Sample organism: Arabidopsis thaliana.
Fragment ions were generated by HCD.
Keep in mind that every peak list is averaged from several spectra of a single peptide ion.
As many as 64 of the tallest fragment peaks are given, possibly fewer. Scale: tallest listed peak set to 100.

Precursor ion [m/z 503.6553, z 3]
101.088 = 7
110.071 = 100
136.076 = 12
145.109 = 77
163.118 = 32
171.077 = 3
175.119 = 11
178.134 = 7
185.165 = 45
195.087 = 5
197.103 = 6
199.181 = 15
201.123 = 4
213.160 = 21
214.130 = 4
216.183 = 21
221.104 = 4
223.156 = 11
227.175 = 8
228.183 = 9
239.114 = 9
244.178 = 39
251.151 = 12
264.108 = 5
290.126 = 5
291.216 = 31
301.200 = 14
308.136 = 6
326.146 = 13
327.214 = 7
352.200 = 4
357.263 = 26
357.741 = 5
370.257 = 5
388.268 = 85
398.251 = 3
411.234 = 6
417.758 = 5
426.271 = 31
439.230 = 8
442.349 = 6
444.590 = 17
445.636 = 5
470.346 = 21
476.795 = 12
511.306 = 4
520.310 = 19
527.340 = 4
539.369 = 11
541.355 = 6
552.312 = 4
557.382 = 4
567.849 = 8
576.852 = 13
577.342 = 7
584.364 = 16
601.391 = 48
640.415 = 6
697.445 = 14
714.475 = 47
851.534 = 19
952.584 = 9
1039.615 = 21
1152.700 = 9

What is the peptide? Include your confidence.
(itraq4)-VILSTHLGRPK(itraq4) (prob. 0.99)

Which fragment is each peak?
y(1) at 291.216, y(2) at 388.268, y(4) at 601.391, y(4)++ at 301.200, y(5) at 714.475, y(5)++ at 357.741, y(6) at 851.534, y(6)++ at 426.271, y(7) at 952.584, y(7)++ at 476.795, y(8) at 1039.615, y(8)++ at 520.310, y(9) at 1152.700, y(9)++ at 576.852, b(1) at 244.178, b(2) at 357.263, b(3) at 470.346, b(4) at 557.382, y(2)-H2O at 370.257, y(3)-NH3 at 527.340, y(4)-NH3 at 584.364, y(5)-NH3 at 697.445, y(6)-NH3++ at 417.758, y(8)-H2O++ at 511.306, y(9)-H2O++ at 567.849, b(4)-H2O at 539.369, b(5)-H2O at 640.415, a(1) at 216.183, a(3) at 442.349, internal IL-CO at 199.181, internal LS at 201.123, internal GR at 214.130, internal TH-H2O at 221.104, internal HL-CO at 223.156, internal IL at 227.175, internal TH at 239.114, internal HL at 251.151, internal STH-H2O at 308.136, internal STH at 326.146, internal LGR at 327.214, internal THL at 352.200, internal LSTH at 439.230, immonium H at 110.071, intact tag at 145.109